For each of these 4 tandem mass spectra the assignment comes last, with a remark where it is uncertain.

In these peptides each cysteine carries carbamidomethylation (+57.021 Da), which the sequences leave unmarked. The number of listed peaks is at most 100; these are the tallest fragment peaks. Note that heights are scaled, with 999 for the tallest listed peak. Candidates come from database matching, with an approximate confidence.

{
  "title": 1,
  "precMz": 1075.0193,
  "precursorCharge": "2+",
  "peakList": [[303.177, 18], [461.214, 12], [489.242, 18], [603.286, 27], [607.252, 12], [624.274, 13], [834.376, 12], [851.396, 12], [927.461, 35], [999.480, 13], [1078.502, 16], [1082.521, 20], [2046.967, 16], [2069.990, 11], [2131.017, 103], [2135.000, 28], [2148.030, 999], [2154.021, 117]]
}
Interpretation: no confident match
Measured neutral mass: 2148.024 Da

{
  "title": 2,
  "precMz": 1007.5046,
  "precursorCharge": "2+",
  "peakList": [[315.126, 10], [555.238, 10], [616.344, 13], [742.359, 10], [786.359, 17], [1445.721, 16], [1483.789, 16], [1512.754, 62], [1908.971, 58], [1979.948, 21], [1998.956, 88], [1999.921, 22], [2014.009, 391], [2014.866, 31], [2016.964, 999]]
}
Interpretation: no reliable match
Measured neutral mass: 2012.995 Da

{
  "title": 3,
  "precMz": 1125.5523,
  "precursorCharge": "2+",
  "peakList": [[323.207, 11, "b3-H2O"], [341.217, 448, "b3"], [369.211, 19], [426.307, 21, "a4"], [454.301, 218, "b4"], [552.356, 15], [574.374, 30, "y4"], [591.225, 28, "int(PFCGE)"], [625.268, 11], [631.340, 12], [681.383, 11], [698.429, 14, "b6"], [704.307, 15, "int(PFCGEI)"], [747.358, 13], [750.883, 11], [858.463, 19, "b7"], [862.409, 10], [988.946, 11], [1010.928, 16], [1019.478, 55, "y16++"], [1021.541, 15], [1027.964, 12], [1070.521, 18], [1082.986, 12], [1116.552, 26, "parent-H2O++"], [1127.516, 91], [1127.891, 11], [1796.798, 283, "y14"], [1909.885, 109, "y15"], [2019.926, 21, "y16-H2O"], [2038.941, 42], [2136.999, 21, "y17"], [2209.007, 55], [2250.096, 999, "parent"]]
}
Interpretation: IVQIPFCGEIDCEDWIKK [probable, 90%]
Molecular formula: C101H156N24O30S2 | Error: +1.8 ppm | Matched intensity: 86% | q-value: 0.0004 | Organism: Homo sapiens | Measured neutral mass: 2249.090 Da

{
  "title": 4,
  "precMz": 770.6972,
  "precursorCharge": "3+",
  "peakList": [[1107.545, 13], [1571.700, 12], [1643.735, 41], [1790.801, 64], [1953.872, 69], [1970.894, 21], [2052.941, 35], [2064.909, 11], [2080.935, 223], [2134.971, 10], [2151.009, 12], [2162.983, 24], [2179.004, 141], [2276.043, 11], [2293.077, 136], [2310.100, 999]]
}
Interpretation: no confident match
Measured neutral mass: 2309.070 Da

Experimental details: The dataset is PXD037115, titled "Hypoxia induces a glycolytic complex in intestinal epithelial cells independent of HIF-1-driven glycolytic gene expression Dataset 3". The sample derives from Homo sapiens. The study asks how hypoxia promotes glycolysis beyond HIF-1-driven transcription of glycolytic enzymes. Rate-limiting glycolytic enzymes were immunoprecipitated from Caco-2 intestinal epithelial cells kept in normoxia or hypoxia (1% O2), and their interactomes were analysed by mass spectrometry. The digesting enzyme was trypsin. Note that the instrument was Q Exactive. Processing: isotope clusters collapsed and converted to charge 1; other peaks left as measured.